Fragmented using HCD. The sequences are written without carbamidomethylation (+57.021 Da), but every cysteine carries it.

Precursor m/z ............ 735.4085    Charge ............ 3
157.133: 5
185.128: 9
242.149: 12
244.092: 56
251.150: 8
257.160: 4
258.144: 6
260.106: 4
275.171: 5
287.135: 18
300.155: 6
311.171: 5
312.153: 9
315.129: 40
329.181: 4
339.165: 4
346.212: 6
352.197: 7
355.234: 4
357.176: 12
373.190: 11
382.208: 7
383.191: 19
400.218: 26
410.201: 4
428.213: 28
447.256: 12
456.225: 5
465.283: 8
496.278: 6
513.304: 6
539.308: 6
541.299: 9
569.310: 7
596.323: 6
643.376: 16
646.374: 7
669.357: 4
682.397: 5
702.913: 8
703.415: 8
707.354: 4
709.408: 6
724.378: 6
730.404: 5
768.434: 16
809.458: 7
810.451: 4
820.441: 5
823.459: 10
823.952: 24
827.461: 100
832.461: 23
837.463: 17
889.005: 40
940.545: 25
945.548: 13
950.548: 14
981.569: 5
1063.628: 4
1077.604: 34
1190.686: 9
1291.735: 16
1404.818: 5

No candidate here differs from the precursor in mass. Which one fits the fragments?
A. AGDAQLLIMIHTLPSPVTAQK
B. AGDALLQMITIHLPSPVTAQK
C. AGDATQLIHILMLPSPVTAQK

Option: B; peptide: AGDALLQMITIHLPSPVTAQK.

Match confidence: 99%
Peak annotations: 157.133 [internal-AL-CO], 185.128 [internal-AL], 242.149 [internal-LQ], 244.092 [b3], 251.150 [internal-IH], 257.160 [y2-H2O], 258.144 [y2-NH3], 260.106 [internal-QM], 275.171 [y2], 287.135 [a4], 300.155 [internal-DAL], 315.129 [b4], 329.181 [y3-NH3], 346.212 [y3], 352.197 [internal-TIH], 355.234 [internal-LLQ], 357.176 [internal-GDAL], 373.190 [internal-LQM], 400.218 [a5], 410.201 [b5-H2O], 428.213 [b5], 447.256 [y4], 465.283 [internal-ITIH], 513.304 [a6], 539.308 [y10²⁺], 541.299 [b6], 643.376 [y6], 646.374 [y12²⁺], 669.357 [b7], 702.913 [y13²⁺], 703.415 [y13²⁺ 13C], 730.404 [y7], 768.434 [y14²⁺], 809.458 [y8-H2O], 823.459 [y15-H2O²⁺], 823.952 [y15-NH3²⁺], 827.461 [y8], 832.461 [y15²⁺], 889.005 [y16²⁺], 940.545 [y9], 945.548 [y17²⁺], 1077.604 [y10], 1190.686 [y11], 1291.735 [y12], 1404.818 [y13]